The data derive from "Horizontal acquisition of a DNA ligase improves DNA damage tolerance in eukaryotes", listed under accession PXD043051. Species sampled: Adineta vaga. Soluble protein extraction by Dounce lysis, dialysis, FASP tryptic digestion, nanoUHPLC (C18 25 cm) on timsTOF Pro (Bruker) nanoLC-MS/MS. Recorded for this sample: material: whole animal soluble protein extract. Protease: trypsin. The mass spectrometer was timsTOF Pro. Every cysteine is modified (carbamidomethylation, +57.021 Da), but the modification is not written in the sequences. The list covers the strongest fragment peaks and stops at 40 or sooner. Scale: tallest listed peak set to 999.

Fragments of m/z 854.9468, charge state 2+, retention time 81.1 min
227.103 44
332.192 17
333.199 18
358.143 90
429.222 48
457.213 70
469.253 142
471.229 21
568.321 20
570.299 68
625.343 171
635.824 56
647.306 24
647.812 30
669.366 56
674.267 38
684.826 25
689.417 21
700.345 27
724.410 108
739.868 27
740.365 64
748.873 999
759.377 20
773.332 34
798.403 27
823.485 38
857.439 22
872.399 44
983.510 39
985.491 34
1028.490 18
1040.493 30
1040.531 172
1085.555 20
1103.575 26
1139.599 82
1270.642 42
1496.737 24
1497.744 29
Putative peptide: IVPEMVGCVVGVHQGK, probability 99%
Chemical formula: C74H125N21O21S2 | Monoisotopic mass: 1707.8800 Da | Error: -0.6 ppm | Bond coverage: 13 of 15 | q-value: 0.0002 | Termini: one end was not made by the enzyme
Labelled peaks: 332.19 y3 | 469.25 y4 | 568.32 y5 | 625.34 y6 | 724.41 y7 | 823.49 y8 | 983.51 y9 | 1040.53 y10 | 1139.60 y11 | 1270.64 y12 | 635.82 y12++ | 700.35 y13++ | 1496.74 y14 | 748.87 y14++ | 798.40 y15++ | 570.30 b5 | 669.37 b6 | 985.49 b9 | 739.87 y14-H2O++ | 740.37 y14-NH3++ | 227.10 int(PE) | 358.14 int(PEM) | 457.21 int(VPEM) | 674.27 int(PEMVGC) | 1497.74 y14 iso1